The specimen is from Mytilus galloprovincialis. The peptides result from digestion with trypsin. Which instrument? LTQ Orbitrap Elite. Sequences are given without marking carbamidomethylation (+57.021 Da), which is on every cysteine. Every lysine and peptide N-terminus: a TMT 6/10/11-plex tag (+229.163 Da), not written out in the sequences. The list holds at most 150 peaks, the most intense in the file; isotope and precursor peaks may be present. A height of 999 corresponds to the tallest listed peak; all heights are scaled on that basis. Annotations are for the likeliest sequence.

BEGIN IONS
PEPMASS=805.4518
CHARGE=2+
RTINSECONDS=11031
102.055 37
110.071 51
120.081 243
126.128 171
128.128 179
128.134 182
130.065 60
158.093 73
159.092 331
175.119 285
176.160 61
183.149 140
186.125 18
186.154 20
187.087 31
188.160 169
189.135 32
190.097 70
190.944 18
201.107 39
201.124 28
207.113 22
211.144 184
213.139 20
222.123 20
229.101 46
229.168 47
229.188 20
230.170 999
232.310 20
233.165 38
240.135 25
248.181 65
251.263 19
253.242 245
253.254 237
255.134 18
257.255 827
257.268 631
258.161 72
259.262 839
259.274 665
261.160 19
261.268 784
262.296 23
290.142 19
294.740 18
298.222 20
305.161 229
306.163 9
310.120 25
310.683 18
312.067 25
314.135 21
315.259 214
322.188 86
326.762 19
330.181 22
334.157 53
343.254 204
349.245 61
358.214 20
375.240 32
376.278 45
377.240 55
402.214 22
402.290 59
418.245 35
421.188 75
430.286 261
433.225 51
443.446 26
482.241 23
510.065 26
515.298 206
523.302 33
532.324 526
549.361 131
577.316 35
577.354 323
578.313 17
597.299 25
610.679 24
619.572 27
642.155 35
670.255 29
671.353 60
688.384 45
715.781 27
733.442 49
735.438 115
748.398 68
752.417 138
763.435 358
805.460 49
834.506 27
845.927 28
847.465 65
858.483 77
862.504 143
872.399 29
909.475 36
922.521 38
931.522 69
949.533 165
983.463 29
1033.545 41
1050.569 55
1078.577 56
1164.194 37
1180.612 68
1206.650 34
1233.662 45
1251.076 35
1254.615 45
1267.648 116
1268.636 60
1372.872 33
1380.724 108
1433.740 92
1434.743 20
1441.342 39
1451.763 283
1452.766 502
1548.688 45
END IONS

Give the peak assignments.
[(175.119, "y1"), (322.188, "y2"), (532.324, "y4"), (748.398, "y6"), (847.465, "y7"), (1033.545, "y8"), (1180.612, "y9"), (1267.648, "y10"), (343.254, "b1"), (430.286, "b2"), (577.354, "b3"), (763.435, "b4"), (862.504, "b5"), (949.533, "b6"), (1078.577, "b7"), (158.093, "y1-NH3"), (305.161, "y2-NH3"), (418.245, "y3-NH3"), (515.298, "y4-NH3"), (931.522, "b6-H2O"), (315.259, "a1"), (402.290, "a2"), (549.361, "a3"), (735.438, "a4"), (834.506, "a5"), (314.135, "int(SEP)"), (358.214, "int(PLF)"), (421.188, "int(SFW)"), (433.225, "int(FWV)"), (102.055, "E immonium"), (120.081, "F immonium"), (159.092, "W immonium"), (230.170, "intact tag"), (126.128, "tag reporter"), (128.128, "tag reporter"), (128.134, "tag reporter"), (306.163, "y2-NH3 13C")]

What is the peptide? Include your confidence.
LSFWVSEPLFR
Estimated probability: 99%

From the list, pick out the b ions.
b1, b2, b3, b4, b5, b6 and b7.

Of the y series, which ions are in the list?
y1, y2, y4, y6, y7, y8, y9 and y10.

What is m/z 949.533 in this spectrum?
The peak at m/z 949.533 comes from b6, that is, the first 6 residues (LSFWVS), charge 1+.